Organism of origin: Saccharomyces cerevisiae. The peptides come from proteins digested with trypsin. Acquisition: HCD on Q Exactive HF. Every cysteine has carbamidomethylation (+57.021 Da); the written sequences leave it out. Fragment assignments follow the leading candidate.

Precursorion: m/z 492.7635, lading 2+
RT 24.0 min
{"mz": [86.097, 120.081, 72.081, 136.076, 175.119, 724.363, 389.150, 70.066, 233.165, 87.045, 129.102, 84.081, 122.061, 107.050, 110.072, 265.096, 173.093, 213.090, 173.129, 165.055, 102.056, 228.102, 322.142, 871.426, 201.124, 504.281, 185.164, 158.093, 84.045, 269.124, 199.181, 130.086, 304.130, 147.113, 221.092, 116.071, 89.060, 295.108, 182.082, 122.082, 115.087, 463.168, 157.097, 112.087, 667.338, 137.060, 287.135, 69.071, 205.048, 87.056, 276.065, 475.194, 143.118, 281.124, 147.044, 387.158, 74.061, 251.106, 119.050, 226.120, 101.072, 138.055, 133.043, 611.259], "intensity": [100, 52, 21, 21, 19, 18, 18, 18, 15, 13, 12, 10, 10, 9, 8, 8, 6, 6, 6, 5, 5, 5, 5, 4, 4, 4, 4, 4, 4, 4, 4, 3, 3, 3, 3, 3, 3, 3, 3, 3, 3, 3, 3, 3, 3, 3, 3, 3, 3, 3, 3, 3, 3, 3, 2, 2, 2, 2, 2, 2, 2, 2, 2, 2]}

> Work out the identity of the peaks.
- y1+, 175.119
- y4+, 504.281
- y5+, 667.338
- y6+, 724.363
- y7+, 871.426
- y1-NH3+, 158.093
- y2-NH3+, 287.135
- a2+, 233.165
- int TV-CO, 173.129
- int TV, 201.124
- int GY, 221.092
- int GYT-H2O, 304.130
- int GYT, 322.142
- imm V, 72.081
- imm T, 74.061
- imm E-H2O, 84.045
- imm L/I, 86.097
- imm E, 102.056
- imm R-NH3, 112.087
- imm F, 120.081
- imm Y, 136.076

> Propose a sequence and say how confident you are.
LFGYTVER (confidence 99%)

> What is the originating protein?
eIF-2-alpha kinase GCN2 (GCN2, P15442), residues 324 to 331.

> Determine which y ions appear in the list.
y1, y4, y5, y6 and y7.

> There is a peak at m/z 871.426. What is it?
m/z 871.426, ion y7+, the last 7 residues (FGYTVER), charge 1+.